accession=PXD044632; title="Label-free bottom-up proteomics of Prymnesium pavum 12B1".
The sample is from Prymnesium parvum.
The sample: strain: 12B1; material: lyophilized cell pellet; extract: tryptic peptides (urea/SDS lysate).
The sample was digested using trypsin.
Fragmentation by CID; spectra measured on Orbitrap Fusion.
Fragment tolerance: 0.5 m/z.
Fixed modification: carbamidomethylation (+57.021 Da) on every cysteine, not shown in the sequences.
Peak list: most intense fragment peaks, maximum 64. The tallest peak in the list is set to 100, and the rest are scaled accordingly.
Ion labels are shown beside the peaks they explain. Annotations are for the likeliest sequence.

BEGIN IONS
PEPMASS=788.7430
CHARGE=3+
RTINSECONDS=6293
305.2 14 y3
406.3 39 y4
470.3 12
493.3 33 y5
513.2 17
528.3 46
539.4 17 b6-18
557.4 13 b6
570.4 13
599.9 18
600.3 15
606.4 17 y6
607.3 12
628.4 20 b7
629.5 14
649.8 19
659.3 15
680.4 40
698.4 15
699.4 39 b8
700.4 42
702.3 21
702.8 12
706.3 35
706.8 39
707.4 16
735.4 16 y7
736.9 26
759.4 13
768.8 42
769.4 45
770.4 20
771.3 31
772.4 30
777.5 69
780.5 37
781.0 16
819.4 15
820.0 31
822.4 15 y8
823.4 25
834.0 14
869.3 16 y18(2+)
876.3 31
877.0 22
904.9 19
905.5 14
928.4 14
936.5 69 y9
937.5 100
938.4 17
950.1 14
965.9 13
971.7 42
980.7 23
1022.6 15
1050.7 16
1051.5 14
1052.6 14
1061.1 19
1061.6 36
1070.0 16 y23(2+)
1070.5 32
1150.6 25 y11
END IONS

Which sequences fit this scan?
IITASAAAANSATATLNSELSTSAK - confident, 99%

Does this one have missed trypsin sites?
None present.

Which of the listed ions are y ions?
y3, y4, y5, y6, y7, y8, y9, y11, y18 and y23.

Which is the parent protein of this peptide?
Uncharacterized protein (AB1Y20_003060, A0AB34JD70), residues 149 to 173.